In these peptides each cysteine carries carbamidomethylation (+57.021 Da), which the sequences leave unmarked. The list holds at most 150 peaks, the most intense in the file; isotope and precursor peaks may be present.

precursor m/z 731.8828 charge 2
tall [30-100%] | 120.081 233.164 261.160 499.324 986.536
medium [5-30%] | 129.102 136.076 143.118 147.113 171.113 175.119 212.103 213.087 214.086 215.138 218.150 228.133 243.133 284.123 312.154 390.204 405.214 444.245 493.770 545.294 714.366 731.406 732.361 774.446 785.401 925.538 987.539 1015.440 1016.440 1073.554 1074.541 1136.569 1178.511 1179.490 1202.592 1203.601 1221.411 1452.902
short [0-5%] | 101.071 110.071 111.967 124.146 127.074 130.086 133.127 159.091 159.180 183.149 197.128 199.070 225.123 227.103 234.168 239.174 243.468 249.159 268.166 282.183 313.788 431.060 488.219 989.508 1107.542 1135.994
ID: FLESPDFQPAIAK
Estimated probability: 99%
Mods: none | Molecular formula: C69H103N15O20 | Calculated mass: 1461.7504 Da | Bonds covered: 7 of 12 | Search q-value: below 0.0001 | Source protein: Serine/threonine protein phosphatase 2A regulatory subunit (TRIADDRAFT_27264, B3RZ38) | Measured neutral mass: 1461.751 Da | Residues whose order the peaks leave open: F1-L2, P5-D6, F7-Q8, P9-I11
Peak labels:
- y1 +K, 147.113
- y2 +A, 218.150
- y5 +PAI, 499.324
- y7 +FQ, 774.446
- y9 +PD, 986.536
- y9++, 493.770
- y10 +S, 1073.554
- y11 +E, 1202.592
- b2 +FL, 261.160
- b3 +E, 390.204
- y1-H2O, 129.102
- y1-NH3, 130.086
- a2, 233.164
- int. PD, 213.087
- int. LE-CO, 215.138
- int. LE-H2O, 225.123
- int. LE, 243.133
- int. PAI, 282.183
- imm. Q, 101.071
- imm. F, 120.081
- a2 M+1, 234.168
- y9 M+1, 987.539
- y11 M+1, 1203.601

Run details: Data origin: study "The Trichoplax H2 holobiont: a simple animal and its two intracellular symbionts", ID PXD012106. Sample organism: Trichoplax sp. H2. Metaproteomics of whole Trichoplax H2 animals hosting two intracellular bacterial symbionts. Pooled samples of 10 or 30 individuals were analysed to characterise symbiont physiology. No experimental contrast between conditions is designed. Experimental condition: material: whole animals. Enzyme used for proteolysis: trypsin. Instrument: Q Exactive (fragmentation by HCD).